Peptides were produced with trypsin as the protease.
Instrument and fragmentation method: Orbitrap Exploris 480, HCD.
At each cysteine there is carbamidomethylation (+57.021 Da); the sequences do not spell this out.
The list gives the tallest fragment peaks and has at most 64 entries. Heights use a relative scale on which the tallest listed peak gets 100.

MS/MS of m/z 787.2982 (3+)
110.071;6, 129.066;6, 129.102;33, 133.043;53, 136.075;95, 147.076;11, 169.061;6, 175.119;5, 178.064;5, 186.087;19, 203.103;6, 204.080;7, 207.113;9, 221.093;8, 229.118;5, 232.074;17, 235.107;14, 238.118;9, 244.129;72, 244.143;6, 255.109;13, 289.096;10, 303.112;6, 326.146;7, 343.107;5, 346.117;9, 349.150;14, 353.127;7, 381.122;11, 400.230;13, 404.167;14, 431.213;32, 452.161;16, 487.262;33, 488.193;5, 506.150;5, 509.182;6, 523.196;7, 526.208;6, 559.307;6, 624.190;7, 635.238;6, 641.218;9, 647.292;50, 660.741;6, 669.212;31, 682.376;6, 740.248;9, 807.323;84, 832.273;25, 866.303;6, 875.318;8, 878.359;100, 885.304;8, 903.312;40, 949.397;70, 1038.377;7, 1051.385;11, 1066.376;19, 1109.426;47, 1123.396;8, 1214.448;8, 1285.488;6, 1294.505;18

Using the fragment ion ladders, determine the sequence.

Precursor neutral mass is 2358.873 Da (m/z 787.2982, charge state 3+).

Reading the y ions from the C-terminus, with water plus a proton (19.018) as the start:
y1 147.076: +128.058 = Q
y2 244.129: +97.053 = P
y3 400.230: +156.101 = R
y4 487.262: +87.032 = S
y5 647.292: +160.030 = C(+57.02)
y6 807.323: +160.031 = C(+57.02)
y7 878.359: +71.036 = A
y8 949.397: +71.038 = A
y9 1109.426: +160.029 = C(+57.02)
y11 1294.505: +185.079 = tentatively A + N, or G + Q, order unknown
MH+ exceeds the last y ion by 1065.38, corresponding to a gap of unknown composition

b ladder (N-terminus first), start = proton (1.007):
b2 221.093: +220.086 = tentatively G + Y, order unknown
b3 381.122: +160.029 = C(+57.02)
b 669.212: +288.090 = tentatively C(+57.02) + Q, order unknown
b 832.273: +163.061 = Y
b 903.312: +71.039 = A
b 1066.376: +163.064 = Y
b 1123.396: +57.020 = G

Given the precursor mass, the b ion at 1123.396 and the y ion at 1109.426 break bonds that are 128.07 apart: Q

Result: <gap 220.086>C<gap 288.090>YAYGQCAACCSRPQ, incomplete where a mass is shown.

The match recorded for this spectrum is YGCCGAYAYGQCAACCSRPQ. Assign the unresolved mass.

220.086: YG, 220.085 by calculation
288.090: C[+57.0215]GA, 288.089 by calculation
The whole peptide comes to 2358.870 Da, against 2358.873 measured.

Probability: 99%
Peak identities: y1 147.076, y2 244.129, y3 400.230, y4 487.262, y5 647.292, y6 807.323, y6(2+) 404.167, y7 878.359, y8 949.397, y9 1109.426, y11 1294.505, b2 221.093, b3 381.122, b6 669.212, b7 832.273, b8 903.312, b9 1066.376, b10 1123.396, y1-H2O 129.066, b8-H2O 885.304, a3 353.127, a6 641.218, a8 875.318, a9 1038.377, int GQ 186.087, int CA-CO 204.080, int AY-CO 207.113, int CA 232.074, int AY 235.107, int QC 289.096, int CAA 303.112, int GQC 346.117, int YGQ 349.150, int CGAY 452.161, int YGQC 509.182, immonium C(cam) 133.043, immonium Y 136.075